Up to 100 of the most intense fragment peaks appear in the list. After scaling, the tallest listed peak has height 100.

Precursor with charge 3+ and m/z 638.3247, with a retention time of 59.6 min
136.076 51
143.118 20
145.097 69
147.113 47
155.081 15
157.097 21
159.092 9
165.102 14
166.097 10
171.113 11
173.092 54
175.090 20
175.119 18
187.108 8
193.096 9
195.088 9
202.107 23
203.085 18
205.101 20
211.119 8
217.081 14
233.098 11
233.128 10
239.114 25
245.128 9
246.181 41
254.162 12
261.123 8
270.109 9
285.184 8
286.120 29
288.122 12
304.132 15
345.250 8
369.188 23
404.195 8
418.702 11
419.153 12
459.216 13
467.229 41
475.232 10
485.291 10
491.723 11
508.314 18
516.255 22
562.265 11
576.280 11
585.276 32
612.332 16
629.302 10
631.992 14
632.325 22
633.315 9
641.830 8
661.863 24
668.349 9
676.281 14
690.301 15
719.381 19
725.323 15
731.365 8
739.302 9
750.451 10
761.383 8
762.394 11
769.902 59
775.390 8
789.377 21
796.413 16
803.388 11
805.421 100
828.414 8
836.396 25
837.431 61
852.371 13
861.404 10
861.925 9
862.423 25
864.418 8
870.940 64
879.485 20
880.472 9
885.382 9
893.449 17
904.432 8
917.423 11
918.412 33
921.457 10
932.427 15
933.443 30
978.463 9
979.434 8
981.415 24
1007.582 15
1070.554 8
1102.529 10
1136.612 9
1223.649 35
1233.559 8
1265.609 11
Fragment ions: 805.421 -> y(14)(2+) | 145.097 -> a(2) | 870.940 -> y(15)(2+) | 769.902 -> y(13)(2+) | 173.092 -> b(2) | 136.076 -> imm. Y | 147.113 -> y(1) | 246.181 -> y(2) | 1223.649 -> y(10) | 286.120 -> b(3)-18 | 862.423 -> y(15)-17(2+) | 661.863 -> y(11)(2+) | 632.325 -> parent-18(3+) | 879.485 -> y(7) | 205.101 -> TM-28 internal | 175.090 -> MA-28 internal | 719.381 -> y(12)(2+) | 508.314 -> y(4) | 203.085 -> MA internal | 612.332 -> y(10)(2+) | 796.413 -> y(14)-18(2+) | 1007.582 -> y(8) | 304.132 -> b(3) | 155.081 -> b(2)-18 | 217.081 -> TD internal | 288.122 -> ATD internal | 233.098 -> TM internal | 921.457 -> y(16)(2+) | 861.925 -> y(15)-18(2+) | 1136.612 -> y(9) | 270.109 -> ATD-18 internal | 187.108 -> VS internal | 345.250 -> y(3) | 761.383 -> y(13)-17(2+)
Interpretation: ATMATDVSEKELEYVVK (very strong, 99%)
PTMs: none; Calculated monoisotopic mass: 1911.9499 Da; Error: +1.2 ppm; Explained intensity: 49%; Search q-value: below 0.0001; Source protein: SHSP domain-containing protein (Esi_0255_0014, D7FTP7); Protein's organism: Ectocarpus siliculosus

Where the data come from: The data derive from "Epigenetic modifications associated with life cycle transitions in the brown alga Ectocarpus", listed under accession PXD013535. In terms of species, the sample is from Ectocarpus siliculosus. Experimental condition: strain: Ec32; material: histones from isolated nuclei; extract: acid-extracted histones, SDS-PAGE gel band, protease digest. Protease used: trypsin. Run on Q Exactive HF-X, fragmented with HCD.